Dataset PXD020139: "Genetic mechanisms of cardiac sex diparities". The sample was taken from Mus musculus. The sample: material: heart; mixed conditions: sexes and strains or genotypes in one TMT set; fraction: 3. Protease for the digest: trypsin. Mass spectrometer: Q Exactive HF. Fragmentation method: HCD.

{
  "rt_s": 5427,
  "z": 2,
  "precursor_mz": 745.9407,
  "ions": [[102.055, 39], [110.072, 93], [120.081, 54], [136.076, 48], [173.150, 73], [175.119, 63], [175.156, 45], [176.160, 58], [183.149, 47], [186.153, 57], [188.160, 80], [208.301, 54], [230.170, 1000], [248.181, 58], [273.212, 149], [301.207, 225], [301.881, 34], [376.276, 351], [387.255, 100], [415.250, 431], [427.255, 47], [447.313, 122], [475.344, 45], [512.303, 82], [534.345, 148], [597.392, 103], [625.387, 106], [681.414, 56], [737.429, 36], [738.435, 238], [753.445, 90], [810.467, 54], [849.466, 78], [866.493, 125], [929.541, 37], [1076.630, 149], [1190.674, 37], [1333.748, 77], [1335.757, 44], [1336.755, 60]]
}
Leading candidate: (+229.16)-ANPIQGFSAK(+229.16), probability 99%
Calculated monoisotopic mass: 1489.8659 Da | Precursor error: +0.7 ppm | Bond coverage: 9 of 9 | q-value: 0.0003 | Source protein: Cytochrome c oxidase subunit 4 isoform 1, mitochondrial (Cox4i1, P19783) | Residues: 150-159 | Neutral mass: 1489.867 Da | Order not shown by the fragments: none
Marked peaks:
  230.170 intact tag
  415.250 b2
  376.276 y1
  738.435 y5
  301.207 b1
  1076.630 y8
  273.212 a1
  534.345 y3
  866.493 y6
  447.313 y2
  625.387 b4
  597.392 a4
  387.255 a2
  753.445 b5
  512.303 b3
  849.466 y6-NH3
  681.414 y4
  810.467 b6
  120.081 F immonium
  1190.674 y9
  737.429 precursor-NH3++